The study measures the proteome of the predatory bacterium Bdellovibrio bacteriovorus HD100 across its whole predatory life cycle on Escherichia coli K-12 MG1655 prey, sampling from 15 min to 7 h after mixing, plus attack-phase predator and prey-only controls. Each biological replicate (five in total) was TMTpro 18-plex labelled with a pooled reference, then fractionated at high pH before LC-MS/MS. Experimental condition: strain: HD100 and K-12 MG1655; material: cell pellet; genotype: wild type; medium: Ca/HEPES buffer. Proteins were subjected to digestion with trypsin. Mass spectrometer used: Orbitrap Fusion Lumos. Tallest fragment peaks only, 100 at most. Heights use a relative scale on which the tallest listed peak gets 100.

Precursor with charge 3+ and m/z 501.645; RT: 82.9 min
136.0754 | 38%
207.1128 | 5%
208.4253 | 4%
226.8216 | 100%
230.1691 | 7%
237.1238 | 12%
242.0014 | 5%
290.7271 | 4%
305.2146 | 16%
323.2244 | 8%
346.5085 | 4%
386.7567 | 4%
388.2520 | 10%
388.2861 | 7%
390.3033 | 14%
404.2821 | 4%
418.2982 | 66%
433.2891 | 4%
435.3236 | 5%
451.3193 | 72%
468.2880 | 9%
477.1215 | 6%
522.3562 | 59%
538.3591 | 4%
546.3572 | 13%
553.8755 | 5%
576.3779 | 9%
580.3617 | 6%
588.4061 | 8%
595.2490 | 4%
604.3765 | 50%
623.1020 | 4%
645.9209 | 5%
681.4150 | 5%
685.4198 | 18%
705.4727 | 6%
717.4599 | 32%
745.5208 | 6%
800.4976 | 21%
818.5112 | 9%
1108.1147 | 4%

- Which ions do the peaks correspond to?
  y1 +K[TMTpro] at 451.3193 | y2 +A at 522.3562 | y3 +Y at 685.4198 | b1 +[TMTpro]-L at 418.2982 | b2 +W at 604.3765 | b3 +L at 717.4599 | b4 +T at 818.5112 | b4-18 at 800.4976 | a1 at 390.3033 | a2 at 576.3779 | imm Y at 136.0754 | intact tag at 305.2146

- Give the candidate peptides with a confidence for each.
  [TMTpro]-LWLTYAK[TMTpro]
Reliability: 0.98
Not ruled out: none in contention

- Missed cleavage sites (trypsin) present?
  No missed cleavages.

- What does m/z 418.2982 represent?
  Ion b1 is the peak at m/z 418.2982: the first residue (L), charge 1+.

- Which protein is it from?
  DNA 3'-5' helicase (pcrA, Q6MI36), residues 617 to 623.